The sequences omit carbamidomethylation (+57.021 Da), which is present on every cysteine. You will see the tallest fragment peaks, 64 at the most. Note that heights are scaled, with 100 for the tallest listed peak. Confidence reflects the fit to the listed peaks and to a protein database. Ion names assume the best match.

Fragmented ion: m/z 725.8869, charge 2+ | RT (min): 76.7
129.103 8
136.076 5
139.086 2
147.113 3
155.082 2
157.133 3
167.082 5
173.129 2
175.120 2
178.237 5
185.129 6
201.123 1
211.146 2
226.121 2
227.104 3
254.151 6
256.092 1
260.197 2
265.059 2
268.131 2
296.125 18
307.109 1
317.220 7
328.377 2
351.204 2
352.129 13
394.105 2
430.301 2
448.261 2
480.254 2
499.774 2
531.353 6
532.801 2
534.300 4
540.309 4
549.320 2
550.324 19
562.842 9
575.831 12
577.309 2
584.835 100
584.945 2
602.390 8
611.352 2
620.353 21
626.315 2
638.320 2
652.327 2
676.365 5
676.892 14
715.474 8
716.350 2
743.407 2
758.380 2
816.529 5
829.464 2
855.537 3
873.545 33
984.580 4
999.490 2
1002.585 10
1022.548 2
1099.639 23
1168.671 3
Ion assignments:
147.113: y1
260.197: y2
317.220: y3
430.301: y4
531.353: y5
602.390: y6
715.474: y7
816.529: y8
873.545: y9
1002.585: y10
1099.639: y11
550.324: y11^2
185.129: b2
352.129: b3
129.103: y1-H2O
855.537: y9-H2O
984.580: y10-H2O
1168.671: y12-H3PO4
584.835: y12-H3PO4^2
620.353: y13-H3PO4^2
254.151: b3-H3PO4
351.204: b4-H3PO4
638.320: b7-H3PO4
157.133: a2
676.892: p-H3PO4^2
227.104: internal PE
265.059: internal S(ph)P
394.105: internal S(ph)PE
Best candidate: LAS(ph)PEGTLATLGLK
Confidence in the match: confident, 99%
Modifications: phosphorylation on S3
Theoretical neutral mass: 1449.7480 Da
Precursor error: +7.7 ppm
Matched intensity: 73%
Bond coverage: 12 of 13
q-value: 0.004
Protein: DmX-like protein 2 (Dmxl2, Q8BPN8)
Position in protein: 1854-1867
Organism: Mus musculus
Observed mass: 1449.759 Da
Termini: one end was not made by the enzyme
Order taken from the database: L1-A2

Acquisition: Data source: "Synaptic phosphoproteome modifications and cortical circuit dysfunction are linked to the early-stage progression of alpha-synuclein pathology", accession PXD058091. Organism(s): Mus musculus. Conditions of this sample: strain: C57; material: sensorimotor cortex homogenate; treatment: alpha-synuclein preformed fibrils; time: 3 months post-injection; extract: phosphopeptide enrichment (PolyMAC). Protein cleavage by trypsin. Fragmentation was carried out by HCD, with Orbitrap Fusion Lumos as the instrument.